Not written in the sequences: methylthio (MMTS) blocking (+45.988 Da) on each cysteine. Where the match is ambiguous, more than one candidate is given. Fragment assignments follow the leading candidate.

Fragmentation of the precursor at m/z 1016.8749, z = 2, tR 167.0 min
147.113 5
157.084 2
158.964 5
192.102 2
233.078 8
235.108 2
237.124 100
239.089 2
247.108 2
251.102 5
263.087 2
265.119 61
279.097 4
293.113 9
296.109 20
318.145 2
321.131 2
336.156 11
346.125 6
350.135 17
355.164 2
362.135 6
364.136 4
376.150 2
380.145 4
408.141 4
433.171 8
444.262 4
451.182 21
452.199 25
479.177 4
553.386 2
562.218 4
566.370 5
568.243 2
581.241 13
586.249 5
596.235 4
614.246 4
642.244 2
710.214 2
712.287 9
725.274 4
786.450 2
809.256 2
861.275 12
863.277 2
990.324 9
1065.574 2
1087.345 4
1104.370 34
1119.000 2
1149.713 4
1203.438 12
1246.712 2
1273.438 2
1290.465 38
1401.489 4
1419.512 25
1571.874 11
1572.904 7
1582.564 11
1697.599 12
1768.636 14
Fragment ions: y1 at 147.11, internal YA at 235.11, a2 at 237.12, b2-18 at 247.11, internal DY-28 at 251.10, b2 at 265.12, internal DY at 279.10, internal YE at 293.11, y2 at 296.11, b3-18 at 318.15, b3 at 336.16, internal YAD at 350.14, internal YES-18 at 362.14, internal YES at 380.15, internal DYE at 408.14, b4-18 at 433.17, b4 at 451.18, y4 at 452.20, internal ADYE at 479.18, y5 at 581.24, a5 at 586.25, b5-18 at 596.24, b5 at 614.25, y6 at 712.29, b6-18 at 725.27, y7 at 861.28, y8 at 990.32, y9-17 at 1087.35, y9 at 1104.37, y10 at 1203.44, y11-17 at 1273.44, y11 at 1290.47, y12-18 at 1401.49, y12 at 1419.51, y13 at 1582.56, y14 at 1697.60, y15 at 1768.64
Plausible peptides:
1) TYADYESVNECMEGVCK (99%)
Chemical formula: C82H125N19O31S5
Mass error: -2.0 ppm
Bond coverage: 14 of 16
Protein: Enhancer of rudimentary homolog (ERH, P84090)

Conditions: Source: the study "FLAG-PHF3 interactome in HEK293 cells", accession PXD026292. Sample: Homo sapiens. Experimental condition: strain: HEK293T; material: cells (anti-FLAG immunoprecipitate); treatment: empty vector control; time: 48 h after transfection; extract: glycine eluate, trypsin digest. Protease: trypsin. The measurements used Q Exactive as the mass spectrometer and HCD for fragmentation.